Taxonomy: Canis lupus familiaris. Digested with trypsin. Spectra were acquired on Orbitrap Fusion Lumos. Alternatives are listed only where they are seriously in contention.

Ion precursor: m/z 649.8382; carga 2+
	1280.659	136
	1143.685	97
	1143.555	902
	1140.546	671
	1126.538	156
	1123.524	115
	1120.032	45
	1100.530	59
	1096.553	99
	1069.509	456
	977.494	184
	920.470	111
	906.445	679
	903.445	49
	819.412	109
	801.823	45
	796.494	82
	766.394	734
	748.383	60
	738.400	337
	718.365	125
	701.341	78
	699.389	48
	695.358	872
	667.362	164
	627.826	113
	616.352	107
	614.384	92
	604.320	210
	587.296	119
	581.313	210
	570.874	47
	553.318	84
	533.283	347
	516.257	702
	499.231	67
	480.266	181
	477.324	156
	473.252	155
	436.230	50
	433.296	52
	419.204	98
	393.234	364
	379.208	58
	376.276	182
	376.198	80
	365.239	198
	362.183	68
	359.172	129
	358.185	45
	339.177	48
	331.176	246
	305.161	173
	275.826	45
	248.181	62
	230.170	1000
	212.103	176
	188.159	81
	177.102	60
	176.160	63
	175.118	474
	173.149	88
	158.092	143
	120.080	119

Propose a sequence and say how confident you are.
[TMT6plex]-YSTNAPGGFR
Estimated probability: 0.99

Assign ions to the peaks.
| m/z | ion |
|---|---|
| 120.080 | imm(F) |
| 158.092 | y1-NH3+ |
| 175.118 | y1+ |
| 212.103 | internal PGG |
| 230.170 | intact tag |
| 305.161 | y2-NH3+ |
| 359.172 | internal PGGF |
| 362.183 | y3-NH3+ |
| 365.239 | a1+ |
| 379.208 | y3+ |
| 393.234 | b1+ |
| 419.204 | y4-NH3+ |
| 436.230 | y4+ |
| 480.266 | b2+ |
| 516.257 | y5-NH3+ |
| 533.283 | y5+ |
| 553.318 | a3+ |
| 581.313 | b3+ |
| 587.296 | y6-NH3+ |
| 604.320 | y6+ |
| 667.362 | a4+ |
| 695.358 | b4+ |
| 701.341 | y7-NH3+ |
| 718.365 | y7+ |
| 738.400 | a5+ |
| 748.383 | b5-H2O+ |
| 766.394 | b5+ |
| 819.412 | y8+ |
| 903.445 | b7-NH3+ |
| 906.445 | y9+ |
| 920.470 | b7+ |
| 977.494 | b8+ |

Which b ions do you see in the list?
b1, b2, b3, b4, b5, b7 and b8.